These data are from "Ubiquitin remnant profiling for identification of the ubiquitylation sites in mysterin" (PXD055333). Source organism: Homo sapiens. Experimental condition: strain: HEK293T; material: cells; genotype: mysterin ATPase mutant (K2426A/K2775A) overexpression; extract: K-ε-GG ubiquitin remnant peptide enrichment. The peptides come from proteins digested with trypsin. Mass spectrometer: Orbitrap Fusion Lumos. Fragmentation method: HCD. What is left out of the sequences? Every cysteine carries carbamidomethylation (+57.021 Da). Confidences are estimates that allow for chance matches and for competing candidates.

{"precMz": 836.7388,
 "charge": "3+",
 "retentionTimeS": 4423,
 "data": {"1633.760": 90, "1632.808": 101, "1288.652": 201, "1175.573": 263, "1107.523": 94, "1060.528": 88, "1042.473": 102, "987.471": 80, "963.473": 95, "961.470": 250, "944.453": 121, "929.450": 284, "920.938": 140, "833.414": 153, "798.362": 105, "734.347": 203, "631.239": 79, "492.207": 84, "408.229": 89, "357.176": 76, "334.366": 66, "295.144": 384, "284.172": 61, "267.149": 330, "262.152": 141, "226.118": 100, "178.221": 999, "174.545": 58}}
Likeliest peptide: FFLQDPQSQELDVQVK(gg)DDSR
Match confidence: 0.99
Mods: a diglycine remnant of ubiquitin on K16
Formula: C108H166N30O39
Monoisotopic mass: 2507.1928 Da
Mass error: +0.7 ppm
Bond coverage: 13 of 19
From protein: Extended synaptotagmin-1 (ESYT1, Q9BSJ8)
Residues: 531-550
Taxon: Homo sapiens
Neutral mass: 2507.195 Da
Annotated peaks:
y2 262.152
y4 492.207
y5 734.347
y6 833.414
y7 961.470
y8 1060.528
y9 1175.573
y10 1288.652
y13 1632.808
y15(2+) 929.450
y18(2+) 1107.523
b2 295.144
b3 408.229
b8 963.473
y7-17 944.453
y15-17(2+) 920.938
y17-17(2+) 1042.473
a2 267.149
internal PQ 226.118
internal LQD 357.176